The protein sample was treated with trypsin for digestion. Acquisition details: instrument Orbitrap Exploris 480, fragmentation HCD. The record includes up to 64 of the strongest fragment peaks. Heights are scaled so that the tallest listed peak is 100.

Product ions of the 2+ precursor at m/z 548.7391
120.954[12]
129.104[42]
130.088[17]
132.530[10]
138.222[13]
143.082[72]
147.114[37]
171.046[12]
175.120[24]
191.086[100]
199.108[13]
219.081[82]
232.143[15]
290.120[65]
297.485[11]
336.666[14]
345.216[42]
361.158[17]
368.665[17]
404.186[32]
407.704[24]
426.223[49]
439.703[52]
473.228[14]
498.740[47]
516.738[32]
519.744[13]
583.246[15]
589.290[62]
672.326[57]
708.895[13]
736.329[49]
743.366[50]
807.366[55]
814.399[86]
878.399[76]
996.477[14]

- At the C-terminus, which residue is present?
  Arginine (R)

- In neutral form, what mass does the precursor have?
  A neutral mass of 1095.464 Da follows from (m/z − 1.00728) × 2.

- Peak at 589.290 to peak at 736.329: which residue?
  Between the peaks lies a gap of 147.039, matching methionine (M) with oxidation, for which the residue mass is 147.035.

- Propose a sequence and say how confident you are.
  {"SMAAM[Oxidation]YGHGR": "99%"}

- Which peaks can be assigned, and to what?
  - a2, 191.09
- y8-CH4SO, 814.40
- b2, 219.08
- y8, 878.40
- AA internal, 143.08
- b3, 290.12
- y5, 589.29
- y6-CH4SO, 672.33
- y7, 807.37
- y8++, 439.70
- y7-CH4SO, 743.37
- y4, 426.22
- y6, 736.33
- y7++, 404.19
- y8-CH4SO++, 407.70
- y1, 175.12
- b4, 361.16
- y6++, 368.67
- y2, 232.14
- y6-CH4SO++, 336.67

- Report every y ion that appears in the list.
  y1, y2, y4, y5, y6, y7 and y8.

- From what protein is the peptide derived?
  fructose-bisphosphate aldolase (C3Y92_01955, A0A4P6HJS8, Solidesulfovibrio carbinolicus), residues 53 to 62.

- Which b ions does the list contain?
  b2, b3 and b4.